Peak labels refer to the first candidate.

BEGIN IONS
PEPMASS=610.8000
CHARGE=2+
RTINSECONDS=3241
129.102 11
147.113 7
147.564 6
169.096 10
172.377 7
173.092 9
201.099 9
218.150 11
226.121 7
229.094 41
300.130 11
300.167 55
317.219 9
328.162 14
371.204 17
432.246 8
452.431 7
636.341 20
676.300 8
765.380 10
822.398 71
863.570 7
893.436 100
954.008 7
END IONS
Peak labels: y1 +K 147.113 | y2 +A 218.150 | y3 +V 317.219 | y4 +D 432.246 | y6 +GF 636.341 | y7 +E 765.380 | y8 +G 822.398 | y9 +A 893.436 | b4 229.094 | b5 +V 328.162 | y1-H2O 129.102 | a4 201.099 | a5 300.167
What it could be:
#1 GGGGVAGEGFDVAK | 0.99
Chemical formula: C52H81N15O19; Calculated monoisotopic mass: 1219.5833 Da; Precursor error: +1.7 ppm; Backbone bonds with an ion: 9 of 13; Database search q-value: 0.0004; Protein: GTP-binding protein 128up (BV898_08464, A0A1W0WQU8); Protein's organism: Hypsibius exemplaris; Observed mass: 1219.585 Da; Stretches of unproven order: G9-F10

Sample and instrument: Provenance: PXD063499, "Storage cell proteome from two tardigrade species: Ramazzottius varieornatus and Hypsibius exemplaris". Species listed for the study: Ramazzottius varieornatus and Hypsibius exemplaris. Conditions of this sample: material: storage cells; treatment: starved 48 h. The proteins underwent trypsin digestion. The peptide ions were fragmented by HCD; the mass spectrometer was Orbitrap Exploris 480.